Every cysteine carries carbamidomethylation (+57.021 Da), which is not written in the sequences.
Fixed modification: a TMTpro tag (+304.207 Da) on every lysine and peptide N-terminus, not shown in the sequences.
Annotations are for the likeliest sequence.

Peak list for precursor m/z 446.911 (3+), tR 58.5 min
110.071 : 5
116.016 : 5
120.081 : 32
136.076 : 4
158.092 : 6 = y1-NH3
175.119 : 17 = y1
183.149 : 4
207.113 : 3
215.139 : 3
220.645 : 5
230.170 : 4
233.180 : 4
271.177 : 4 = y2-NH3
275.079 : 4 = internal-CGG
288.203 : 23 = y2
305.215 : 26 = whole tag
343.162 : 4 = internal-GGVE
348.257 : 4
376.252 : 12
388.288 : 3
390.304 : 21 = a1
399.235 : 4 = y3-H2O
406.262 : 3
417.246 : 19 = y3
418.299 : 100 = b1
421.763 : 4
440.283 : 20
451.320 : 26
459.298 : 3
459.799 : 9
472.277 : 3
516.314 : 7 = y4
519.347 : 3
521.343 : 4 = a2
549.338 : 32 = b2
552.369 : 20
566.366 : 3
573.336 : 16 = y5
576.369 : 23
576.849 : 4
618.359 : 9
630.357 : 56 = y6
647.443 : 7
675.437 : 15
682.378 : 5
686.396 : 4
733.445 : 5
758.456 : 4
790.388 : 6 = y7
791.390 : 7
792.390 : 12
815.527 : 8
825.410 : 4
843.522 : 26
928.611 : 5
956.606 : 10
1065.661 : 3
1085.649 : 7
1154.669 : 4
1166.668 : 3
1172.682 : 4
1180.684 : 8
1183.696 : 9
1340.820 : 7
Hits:
* LMCGGVEIR (confidence 0.99)
Modifications: only the fixed ones
Molecular formula: C50[13C]7H100N14[15N]2O16S2
Intensity explained: 48%
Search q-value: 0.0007
Order not fixed by the main ion series: none

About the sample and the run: Sample from Rattus norvegicus. Conditions of this sample: material: hippocampus; time: aged (70 weeks old at start); tmt mix: ethanol gavage and water gavage rats; fraction: 6. The proteins were cleaved with trypsin. MS instrument: Q Exactive HF.